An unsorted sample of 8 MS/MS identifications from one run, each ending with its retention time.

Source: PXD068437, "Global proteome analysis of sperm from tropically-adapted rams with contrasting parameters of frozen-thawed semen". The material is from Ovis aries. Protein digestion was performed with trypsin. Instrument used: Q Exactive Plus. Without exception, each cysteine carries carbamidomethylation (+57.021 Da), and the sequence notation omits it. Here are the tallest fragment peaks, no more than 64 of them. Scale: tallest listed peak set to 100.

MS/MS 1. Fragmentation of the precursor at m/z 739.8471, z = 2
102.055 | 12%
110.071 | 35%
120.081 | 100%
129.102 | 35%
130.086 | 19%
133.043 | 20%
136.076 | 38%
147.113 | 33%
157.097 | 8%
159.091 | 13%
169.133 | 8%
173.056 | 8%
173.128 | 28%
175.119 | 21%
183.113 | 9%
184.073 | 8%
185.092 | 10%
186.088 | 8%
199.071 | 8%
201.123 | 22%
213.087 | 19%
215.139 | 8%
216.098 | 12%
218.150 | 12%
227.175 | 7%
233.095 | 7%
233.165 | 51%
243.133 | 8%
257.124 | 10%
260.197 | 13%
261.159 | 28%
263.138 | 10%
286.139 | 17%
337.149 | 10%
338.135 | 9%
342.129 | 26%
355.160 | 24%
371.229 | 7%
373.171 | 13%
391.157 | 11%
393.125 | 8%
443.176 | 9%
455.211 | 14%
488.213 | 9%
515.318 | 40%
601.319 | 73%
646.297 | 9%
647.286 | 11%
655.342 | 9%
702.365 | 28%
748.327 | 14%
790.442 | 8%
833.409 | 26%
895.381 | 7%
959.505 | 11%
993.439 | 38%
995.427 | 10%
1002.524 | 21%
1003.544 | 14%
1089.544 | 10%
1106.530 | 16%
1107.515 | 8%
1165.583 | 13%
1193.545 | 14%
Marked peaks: {"y5": 601.319, "y8": 993.439, "y1-H2O": 129.102, "y1": 147.113, "y6": 702.365, "y7": 833.409, "int PDE": 342.129, "b4-H2O": 355.160, "immonium C(cam)": 133.043, "y1-NH3": 130.086, "b3": 286.139, "y9": 1106.530, "y10": 1193.545, "int PDEI": 455.211, "b4": 373.171, "y2": 260.197, "immonium E": 102.055, "y8-H2O^2": 488.213, "int TPDE": 443.176, "b2": 173.056, "int CMT": 393.125, "y3-H2O": 371.229}
Assignment: GDLSLCMTPDEIK
Conf.: 99%
Alternative assignments: none close
tR = 49.4 min

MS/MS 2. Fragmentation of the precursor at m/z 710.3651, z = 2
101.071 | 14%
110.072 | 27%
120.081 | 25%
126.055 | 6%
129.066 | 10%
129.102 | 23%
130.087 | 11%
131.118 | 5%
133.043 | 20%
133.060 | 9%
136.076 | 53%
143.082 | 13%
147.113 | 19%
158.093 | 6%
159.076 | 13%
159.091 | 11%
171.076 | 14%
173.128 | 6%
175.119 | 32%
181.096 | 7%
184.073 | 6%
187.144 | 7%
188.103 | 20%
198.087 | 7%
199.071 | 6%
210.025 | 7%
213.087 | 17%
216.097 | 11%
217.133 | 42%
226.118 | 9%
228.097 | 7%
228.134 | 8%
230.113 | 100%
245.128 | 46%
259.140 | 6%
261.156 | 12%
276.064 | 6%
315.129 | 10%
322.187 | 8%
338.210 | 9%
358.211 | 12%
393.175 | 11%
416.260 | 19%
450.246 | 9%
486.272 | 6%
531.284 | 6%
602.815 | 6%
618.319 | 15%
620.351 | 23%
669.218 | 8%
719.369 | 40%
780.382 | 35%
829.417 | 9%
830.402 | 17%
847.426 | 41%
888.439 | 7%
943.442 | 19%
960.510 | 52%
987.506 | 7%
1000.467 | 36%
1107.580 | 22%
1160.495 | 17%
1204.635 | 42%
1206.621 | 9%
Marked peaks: {"y8": 960.510, "y10": 1204.635, "y7": 847.426, "y6": 719.369, "y1": 175.119, "immonium F": 120.081, "y9": 1107.580, "a2": 188.103, "y3": 416.260, "y7-NH3": 830.402, "y5": 618.319, "immonium Q": 101.071, "int PFL": 358.211, "b2": 216.097, "y7-H2O": 829.417, "b2-H2O": 198.087, "y4": 531.284, "y1-NH3": 158.093, "int PFLQ": 486.272, "b2-NH3": 199.071, "y10^2": 602.815}
Assignment: NTPFLQTSDIQR
Conf.: 99%
Alternative assignments: none close
tR = 38.6 min

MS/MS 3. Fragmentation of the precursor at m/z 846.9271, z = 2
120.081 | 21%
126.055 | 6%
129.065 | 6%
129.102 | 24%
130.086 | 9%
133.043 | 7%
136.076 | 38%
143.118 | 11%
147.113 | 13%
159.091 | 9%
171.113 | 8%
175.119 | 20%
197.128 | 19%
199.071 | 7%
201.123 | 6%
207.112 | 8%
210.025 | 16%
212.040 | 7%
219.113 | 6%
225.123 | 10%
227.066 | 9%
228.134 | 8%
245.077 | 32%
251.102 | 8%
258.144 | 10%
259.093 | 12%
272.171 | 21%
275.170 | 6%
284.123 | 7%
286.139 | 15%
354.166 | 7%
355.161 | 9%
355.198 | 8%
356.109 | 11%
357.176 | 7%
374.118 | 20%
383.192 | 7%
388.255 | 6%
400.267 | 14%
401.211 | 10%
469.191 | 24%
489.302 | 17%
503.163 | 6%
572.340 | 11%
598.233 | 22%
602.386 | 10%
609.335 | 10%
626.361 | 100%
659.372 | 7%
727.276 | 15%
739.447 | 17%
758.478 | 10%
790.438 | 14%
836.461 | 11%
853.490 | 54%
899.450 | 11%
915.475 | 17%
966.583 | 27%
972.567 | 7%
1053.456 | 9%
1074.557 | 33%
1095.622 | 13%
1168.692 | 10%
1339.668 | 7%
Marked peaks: {"y5": 626.361, "y7": 853.490, "int ED": 245.077, "y8": 966.583, "b4": 469.191, "b5": 598.233, "y2": 272.171, "y1": 175.119, "int EDE": 374.118, "a2": 197.128, "y6": 739.447, "b6": 727.276, "y3": 400.267, "y9": 1095.622, "int EE": 259.093, "int EDE-H2O": 356.109, "y7-NH3": 836.461, "b2": 225.123, "y5-NH3": 609.335, "int EK": 258.144, "int ED-H2O": 227.066, "int PEK": 355.198, "b2-H2O": 207.112, "int IN": 228.134, "b3": 354.166, "y11": 1339.668, "int EIN": 357.176, "int EDEE": 503.163}
Assignment: (pyro)-QIEDEEINLPEKPR
Conf.: 99%
Alternative assignments: none close
Likely co-fragmented peptide: GLDYACQQGVLTLQK [z=2] - y1 147.113, b2 171.113, y2 275.170, b3 286.139, y3 388.255, y4 489.302, y5 602.386, y7 758.478
tR = 46.4 min

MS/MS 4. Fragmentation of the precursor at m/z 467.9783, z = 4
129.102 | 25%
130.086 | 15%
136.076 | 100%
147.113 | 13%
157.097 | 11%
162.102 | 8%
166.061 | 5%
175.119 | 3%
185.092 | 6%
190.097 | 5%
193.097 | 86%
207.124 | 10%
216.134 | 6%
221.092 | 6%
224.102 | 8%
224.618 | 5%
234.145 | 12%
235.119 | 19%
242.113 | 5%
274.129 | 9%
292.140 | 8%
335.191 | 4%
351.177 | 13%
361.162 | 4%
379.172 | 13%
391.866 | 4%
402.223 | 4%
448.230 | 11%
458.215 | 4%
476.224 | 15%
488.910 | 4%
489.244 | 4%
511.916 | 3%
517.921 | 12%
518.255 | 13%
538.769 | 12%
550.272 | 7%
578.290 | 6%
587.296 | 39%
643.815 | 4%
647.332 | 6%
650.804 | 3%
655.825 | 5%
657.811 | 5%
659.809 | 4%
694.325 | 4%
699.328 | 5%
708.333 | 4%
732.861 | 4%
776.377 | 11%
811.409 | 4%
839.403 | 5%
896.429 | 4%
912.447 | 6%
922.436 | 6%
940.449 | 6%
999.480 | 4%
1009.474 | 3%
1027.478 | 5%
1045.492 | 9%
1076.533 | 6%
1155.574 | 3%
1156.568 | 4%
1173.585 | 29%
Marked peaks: {"immonium Y": 136.076, "a2": 193.097, "y12^2": 587.296, "y12": 1173.585, "y1-H2O": 129.102, "int PH": 235.119, "b10^2": 476.224, "y1-NH3": 130.086, "y1": 147.113, "int SGPH": 379.172, "y16^3 M+1": 518.255, "y11^2": 538.769, "y16^3": 517.921, "y2": 234.145, "int PS-CO": 157.097, "y16^2": 776.377, "int PH-CO": 207.124, "int GPH": 292.140, "int PSG-H2O": 224.102, "y17^3": 550.272, "b2": 221.092, "y2-H2O": 216.134, "y11": 1076.533, "y12-H2O^2": 578.290, "int PS": 185.092, "y7": 647.332, "int PSG": 242.113, "y13^2": 655.825, "y3": 335.191, "y12^3": 391.866, "y15^2": 732.861, "y12-NH3": 1156.568, "y15^3 M+1": 489.244, "y8^2": 402.223, "y15^3": 488.910, "y12-H2O": 1155.574}
Assignment: GYPSGPHPSADRGPSATSK
Conf.: 99%
Alternative assignments: none close
tR = 28.4 min

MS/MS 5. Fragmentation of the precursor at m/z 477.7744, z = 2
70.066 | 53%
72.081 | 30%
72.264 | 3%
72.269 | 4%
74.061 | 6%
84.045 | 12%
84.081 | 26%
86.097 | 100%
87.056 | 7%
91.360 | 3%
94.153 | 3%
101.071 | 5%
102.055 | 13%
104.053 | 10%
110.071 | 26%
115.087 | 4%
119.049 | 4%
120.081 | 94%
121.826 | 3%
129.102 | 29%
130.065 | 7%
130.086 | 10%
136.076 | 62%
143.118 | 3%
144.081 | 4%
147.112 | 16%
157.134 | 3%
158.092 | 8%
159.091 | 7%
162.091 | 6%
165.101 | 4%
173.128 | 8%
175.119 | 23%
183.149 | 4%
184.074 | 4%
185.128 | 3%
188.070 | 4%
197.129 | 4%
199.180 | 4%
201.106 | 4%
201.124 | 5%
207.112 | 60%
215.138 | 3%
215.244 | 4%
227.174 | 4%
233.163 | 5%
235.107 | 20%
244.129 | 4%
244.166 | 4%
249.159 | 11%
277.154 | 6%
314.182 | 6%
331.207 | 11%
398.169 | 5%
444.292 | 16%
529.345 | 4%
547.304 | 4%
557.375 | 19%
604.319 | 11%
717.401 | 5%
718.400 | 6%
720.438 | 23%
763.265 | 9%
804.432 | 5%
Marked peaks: {"immonium L/I": 86.097, "immonium F": 120.081, "immonium Y": 136.076, "a2": 207.112, "immonium V": 72.081, "y1": 175.119, "y6": 720.438, "b2": 235.107, "y5": 557.375, "y4": 444.292, "int YL-CO": 249.159, "y3": 331.207, "y1-NH3": 158.092, "int YL": 277.154, "y3-NH3": 314.182, "b3": 398.169, "int LL-CO": 199.180, "int LL": 227.174}
Assignment: SFYLLGVR
Conf.: 99%
Alternative assignments: none close
tR = 57.2 min

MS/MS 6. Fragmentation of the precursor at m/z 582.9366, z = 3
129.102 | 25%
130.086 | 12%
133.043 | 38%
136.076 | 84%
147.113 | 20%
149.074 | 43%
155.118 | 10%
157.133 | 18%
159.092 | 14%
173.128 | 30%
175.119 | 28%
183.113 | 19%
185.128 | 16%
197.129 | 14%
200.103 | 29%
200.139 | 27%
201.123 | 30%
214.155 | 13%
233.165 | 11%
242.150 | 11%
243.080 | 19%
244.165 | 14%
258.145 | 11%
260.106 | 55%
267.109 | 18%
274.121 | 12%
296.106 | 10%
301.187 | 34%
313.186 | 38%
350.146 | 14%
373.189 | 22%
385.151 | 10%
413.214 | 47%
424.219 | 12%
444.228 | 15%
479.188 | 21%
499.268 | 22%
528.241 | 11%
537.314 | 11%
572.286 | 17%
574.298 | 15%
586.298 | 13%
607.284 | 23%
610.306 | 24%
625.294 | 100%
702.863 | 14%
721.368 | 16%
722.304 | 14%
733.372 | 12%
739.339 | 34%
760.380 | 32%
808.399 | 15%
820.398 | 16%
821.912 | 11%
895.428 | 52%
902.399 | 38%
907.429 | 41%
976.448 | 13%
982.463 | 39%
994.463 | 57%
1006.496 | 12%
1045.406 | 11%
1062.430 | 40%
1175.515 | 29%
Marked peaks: {"y5": 625.294, "immonium Y": 136.076, "b2": 260.106, "y3": 413.214, "y8": 1062.430, "immonium C(cam)": 133.043, "int QLA": 313.186, "y7": 902.399, "y6": 739.339, "y9": 1175.515, "y1-H2O": 129.102, "y5-H2O": 607.284, "b3": 373.189, "int PDHE": 479.188, "y1": 147.113, "b2-NH3": 243.080, "b5": 572.286, "b4": 444.228, "y6-NH3": 722.304, "int PDH": 350.146, "y1-NH3": 130.086, "y2-H2O": 258.145, "y8-NH3": 1045.406, "y4": 528.241}
Assignment: MQLAQLCYNPDHEK
Conf.: 99%
Alternative assignments: none close
tR = 38.7 min

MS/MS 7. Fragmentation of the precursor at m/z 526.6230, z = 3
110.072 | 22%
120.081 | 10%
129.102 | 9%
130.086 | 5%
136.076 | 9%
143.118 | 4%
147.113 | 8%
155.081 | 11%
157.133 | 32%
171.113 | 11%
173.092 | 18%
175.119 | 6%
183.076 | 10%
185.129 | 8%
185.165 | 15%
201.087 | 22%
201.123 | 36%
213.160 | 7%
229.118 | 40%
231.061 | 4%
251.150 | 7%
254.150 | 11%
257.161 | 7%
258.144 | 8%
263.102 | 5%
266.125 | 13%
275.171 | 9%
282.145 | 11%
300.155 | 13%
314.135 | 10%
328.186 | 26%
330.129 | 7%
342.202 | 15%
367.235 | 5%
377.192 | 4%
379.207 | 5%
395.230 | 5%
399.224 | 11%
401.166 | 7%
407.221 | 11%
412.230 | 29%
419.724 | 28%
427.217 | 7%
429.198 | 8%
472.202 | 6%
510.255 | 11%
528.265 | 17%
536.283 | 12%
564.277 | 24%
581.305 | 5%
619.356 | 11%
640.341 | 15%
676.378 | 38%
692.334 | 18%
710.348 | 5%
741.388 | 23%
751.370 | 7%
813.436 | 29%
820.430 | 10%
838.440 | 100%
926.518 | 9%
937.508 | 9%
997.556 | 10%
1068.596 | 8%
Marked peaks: {"y7": 838.440, "int LD": 229.118, "int LD-CO": 201.123, "y3": 412.230, "y7^2": 419.724, "int VLD": 328.186, "int PTDIH": 564.277, "y6": 741.388, "immonium H": 110.072, "b2": 201.087, "int PTDIHQ": 692.334, "a2": 173.092, "b5": 528.265, "y5": 640.341, "int LDI": 342.202, "int VL-CO": 185.165, "b3": 300.155, "int HQ": 266.125, "int AVLD": 399.224, "b3-H2O": 282.145, "int AV": 171.113, "b5-H2O": 510.255, "int PTD": 314.135, "y7-H2O": 820.430, "b2-H2O": 183.076, "y2": 275.171, "y1-H2O": 129.102, "y8": 937.508, "y2-NH3": 258.144, "y1": 147.113, "int IH": 251.150, "int PTDI": 427.217, "y2-H2O": 257.161, "int VL": 213.160, "b4-H2O": 395.230, "int IHQ": 379.207, "y1-NH3": 130.086, "int AV-CO": 143.118}
Assignment: EAVLDIVPTDIHQK
Conf.: 99%
Alternative assignments: none close
tR = 47.5 min

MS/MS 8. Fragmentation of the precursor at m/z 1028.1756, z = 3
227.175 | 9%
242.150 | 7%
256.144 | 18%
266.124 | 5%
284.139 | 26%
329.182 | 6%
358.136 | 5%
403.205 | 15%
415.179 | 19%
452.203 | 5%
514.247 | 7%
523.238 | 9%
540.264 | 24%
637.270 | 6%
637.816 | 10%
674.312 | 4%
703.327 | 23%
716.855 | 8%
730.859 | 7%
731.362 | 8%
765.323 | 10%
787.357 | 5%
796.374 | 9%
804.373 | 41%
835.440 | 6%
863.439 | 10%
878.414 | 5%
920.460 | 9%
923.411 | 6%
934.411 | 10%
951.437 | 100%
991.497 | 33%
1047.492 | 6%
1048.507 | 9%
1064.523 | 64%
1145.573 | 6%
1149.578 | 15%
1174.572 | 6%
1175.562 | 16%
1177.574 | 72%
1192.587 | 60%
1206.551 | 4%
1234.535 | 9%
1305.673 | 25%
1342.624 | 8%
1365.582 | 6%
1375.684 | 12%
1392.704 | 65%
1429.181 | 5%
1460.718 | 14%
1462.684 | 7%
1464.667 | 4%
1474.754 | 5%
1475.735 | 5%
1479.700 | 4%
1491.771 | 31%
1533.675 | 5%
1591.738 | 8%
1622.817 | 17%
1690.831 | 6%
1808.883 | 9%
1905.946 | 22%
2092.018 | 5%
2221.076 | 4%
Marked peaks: {"y7": 951.437, "b12": 1177.574, "y11": 1392.704, "y8": 1064.523, "y9": 1192.587, "y6": 804.373, "b11": 991.497, "y12": 1491.771, "int WP": 284.139, "y10": 1305.673, "y4": 540.264, "y5": 703.327, "y15": 1905.946, "int PWM": 415.179, "int WP-CO": 256.144, "y13": 1622.817, "y9-NH3": 1175.562, "a12": 1149.578, "y3": 403.205, "b14": 1460.718, "y11-NH3": 1375.684, "b9": 863.439, "b13^2": 637.816, "y7-NH3": 934.411, "y4-NH3": 523.238, "y14": 1808.883, "b2": 227.175, "b10": 920.460, "b15^2": 796.374, "b15": 1591.738, "b14^2 M+1": 731.362, "b14^2": 730.859, "int LQ": 242.150, "int PWMV": 514.247, "int SLQ": 329.182, "y9-H2O": 1174.572, "y8-NH3": 1047.492, "b16": 1690.831, "a9": 835.440, "int AHG": 266.124, "int HGAW": 452.203, "y6-NH3": 787.357, "y12-NH3": 1474.754, "int GGQD": 358.136, "y16": 2092.018}
Assignment: IIGGQDAAHGAWPWMVSLQIFTYHNNR
Conf.: 99%
Alternative assignments: none close
tR = 106.7 min